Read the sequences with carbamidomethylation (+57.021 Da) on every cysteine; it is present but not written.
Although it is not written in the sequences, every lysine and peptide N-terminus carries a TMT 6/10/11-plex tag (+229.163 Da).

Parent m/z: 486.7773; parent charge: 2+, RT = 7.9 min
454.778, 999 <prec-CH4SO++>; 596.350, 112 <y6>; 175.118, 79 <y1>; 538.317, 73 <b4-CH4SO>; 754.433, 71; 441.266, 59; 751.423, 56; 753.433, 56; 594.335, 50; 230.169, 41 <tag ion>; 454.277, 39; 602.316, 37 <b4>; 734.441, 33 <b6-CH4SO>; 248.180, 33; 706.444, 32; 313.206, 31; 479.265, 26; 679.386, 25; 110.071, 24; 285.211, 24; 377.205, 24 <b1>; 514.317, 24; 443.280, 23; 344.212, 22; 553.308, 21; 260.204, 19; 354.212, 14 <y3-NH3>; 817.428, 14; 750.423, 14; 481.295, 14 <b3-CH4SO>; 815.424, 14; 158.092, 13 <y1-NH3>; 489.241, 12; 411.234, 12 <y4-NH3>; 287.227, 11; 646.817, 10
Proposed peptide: M[Oxidation]PAGPVR
Reliability: probable
Elemental formula: C39[13C]4H74N11[15N]O11S
Error: -2.5 ppm
Explained intensity: 67%
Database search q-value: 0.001
Source protein: NADH-ubiquinone oxidoreductase 49 kDa subunit-like protein (CTHT_0057080, G0SCG0)
Species: Chaetomium thermophilum
Neutral mass: 971.540 Da

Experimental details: Derived from Thermochaetoides thermophila. Experimental condition: strain: CGMCC 3.17990; material: mycelium; medium: CCM medium; time: 3 days growth; temperature: 30, 50 and 55 °C mixed in one TMT set; fraction: 9. The proteins had been digested by trypsin. Instrument: Q Exactive Plus; fragmentation: HCD.